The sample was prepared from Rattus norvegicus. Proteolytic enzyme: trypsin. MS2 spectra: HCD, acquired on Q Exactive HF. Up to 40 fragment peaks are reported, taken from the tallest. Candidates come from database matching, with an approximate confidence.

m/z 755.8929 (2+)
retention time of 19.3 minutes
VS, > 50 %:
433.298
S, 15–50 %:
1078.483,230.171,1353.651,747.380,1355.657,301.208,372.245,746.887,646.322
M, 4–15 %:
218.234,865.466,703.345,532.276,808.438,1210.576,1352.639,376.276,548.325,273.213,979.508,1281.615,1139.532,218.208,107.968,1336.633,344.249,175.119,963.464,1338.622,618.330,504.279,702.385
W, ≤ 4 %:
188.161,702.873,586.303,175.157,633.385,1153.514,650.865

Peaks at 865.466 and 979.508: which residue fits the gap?
The two peaks differ by 114.042; this matches asparagine (N), residue mass 114.043.

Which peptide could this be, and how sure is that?
1. [+229.1629]-AAC[+57.0215]NGPYDGK[+229.1629] (near certain, 99%)

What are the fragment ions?
376.276	y(1)
433.298	y(2)
548.325	y(3)
808.438	y(5)
865.466	y(6)
979.508	y(7)
1139.532	y(8)
1210.576	y(9)
301.208	b(1)
372.245	b(2)
532.276	b(3)
646.322	b(4)
703.345	b(5)
963.464	b(7)
1078.483	b(8)
273.213	a(1)
344.249	a(2)
504.279	a(3)
746.887	prec-H2O++
747.380	prec-NH3++
230.171	cleaved tag

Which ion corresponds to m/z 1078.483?
m/z 1078.483 is due to b(8), that is, the first 8 residues (AACNGPYD), charge 1+.

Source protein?
Glyoxalase domain-containing protein 4 (Glod4, Q5I0D1), residues 43 to 52.